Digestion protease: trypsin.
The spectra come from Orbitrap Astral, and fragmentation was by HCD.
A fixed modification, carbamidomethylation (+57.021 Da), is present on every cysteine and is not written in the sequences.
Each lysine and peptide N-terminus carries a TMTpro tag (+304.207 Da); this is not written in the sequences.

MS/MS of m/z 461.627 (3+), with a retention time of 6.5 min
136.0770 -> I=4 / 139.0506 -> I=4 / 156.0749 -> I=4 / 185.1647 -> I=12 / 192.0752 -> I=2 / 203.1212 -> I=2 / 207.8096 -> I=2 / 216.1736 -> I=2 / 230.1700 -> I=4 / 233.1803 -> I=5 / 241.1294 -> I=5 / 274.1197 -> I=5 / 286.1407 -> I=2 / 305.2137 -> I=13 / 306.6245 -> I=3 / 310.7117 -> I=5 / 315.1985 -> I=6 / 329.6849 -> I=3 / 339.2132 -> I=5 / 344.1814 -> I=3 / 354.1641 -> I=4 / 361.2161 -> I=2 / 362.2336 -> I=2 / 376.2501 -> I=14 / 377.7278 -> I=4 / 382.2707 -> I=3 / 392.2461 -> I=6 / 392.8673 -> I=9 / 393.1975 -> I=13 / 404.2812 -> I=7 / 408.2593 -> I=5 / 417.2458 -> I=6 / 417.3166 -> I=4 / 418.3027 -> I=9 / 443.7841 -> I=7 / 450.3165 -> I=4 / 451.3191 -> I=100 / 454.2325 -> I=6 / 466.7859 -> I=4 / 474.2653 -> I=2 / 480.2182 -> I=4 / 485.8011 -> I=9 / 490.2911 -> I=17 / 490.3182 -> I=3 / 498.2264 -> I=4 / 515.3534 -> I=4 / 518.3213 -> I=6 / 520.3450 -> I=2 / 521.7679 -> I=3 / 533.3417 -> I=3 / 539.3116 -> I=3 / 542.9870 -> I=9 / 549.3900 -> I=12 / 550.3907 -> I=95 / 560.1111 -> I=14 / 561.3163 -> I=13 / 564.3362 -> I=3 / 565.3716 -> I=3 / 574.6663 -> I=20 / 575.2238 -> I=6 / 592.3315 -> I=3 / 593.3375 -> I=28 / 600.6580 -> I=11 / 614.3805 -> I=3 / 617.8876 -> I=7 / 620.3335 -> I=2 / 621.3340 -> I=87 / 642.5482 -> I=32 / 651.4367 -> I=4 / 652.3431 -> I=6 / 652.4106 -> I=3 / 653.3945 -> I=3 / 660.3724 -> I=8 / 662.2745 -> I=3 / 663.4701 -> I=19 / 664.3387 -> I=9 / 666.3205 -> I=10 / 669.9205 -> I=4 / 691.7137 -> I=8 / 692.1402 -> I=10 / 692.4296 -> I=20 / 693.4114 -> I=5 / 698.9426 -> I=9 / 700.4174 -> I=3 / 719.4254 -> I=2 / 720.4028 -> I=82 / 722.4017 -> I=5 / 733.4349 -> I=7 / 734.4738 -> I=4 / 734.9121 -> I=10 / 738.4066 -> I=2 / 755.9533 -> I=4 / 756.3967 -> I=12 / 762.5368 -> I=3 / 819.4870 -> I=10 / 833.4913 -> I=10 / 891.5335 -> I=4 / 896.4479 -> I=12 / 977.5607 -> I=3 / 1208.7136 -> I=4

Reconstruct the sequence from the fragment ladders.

Precursor record: m/z 461.627 | charge 3+ | neutral mass 1381.859 Da.

y ladder (C-terminus first), start = water + proton (19.018):
y1 451.3191: +432.3013 = K(+304.21)
y2 550.3907: +99.0716 = V
y3 663.4701: +113.0794 = L/I
y4 762.5368: +99.0667 = V
Beyond the last y ion, up to the whole peptide (MH+): 620.33 = a mass that would fit C(+57.02) + R, after taking off the terminal +304.21

b series read N-terminus first; origin at a proton (1.007):
b1 376.2501: +375.2428 = A with the terminal +304.21
b 490.2911: +114.0410 = perhaps N, or G + G
b 621.3340: +131.0429 = M
b 720.4028: +99.0688 = V
b 833.4913: +113.0885 = L/I
Delta mass, final b ion to full peptide (MH+ minus water): 531.36 = a mass that would fit K(+304.21) + V

Putting the steps together: A[gap 114.0410]MVLVK. This is not a full sequence. I and L are not distinguished.

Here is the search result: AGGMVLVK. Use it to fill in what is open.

GG weighs 114.043, for the gap of 114.0410.
Whole peptide: calculated 1381.861 Da, measured 1381.859.

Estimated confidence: 0.99
Peak assignments: 451.32 (y1), 550.39 (y2), 621.33 (b4), 720.40 (b5), 593.34 (a4), 663.47 (y3), 490.29 (b3), 376.25 (b1), 305.21 (tag ion), 833.49 (b6), 762.54 (y4)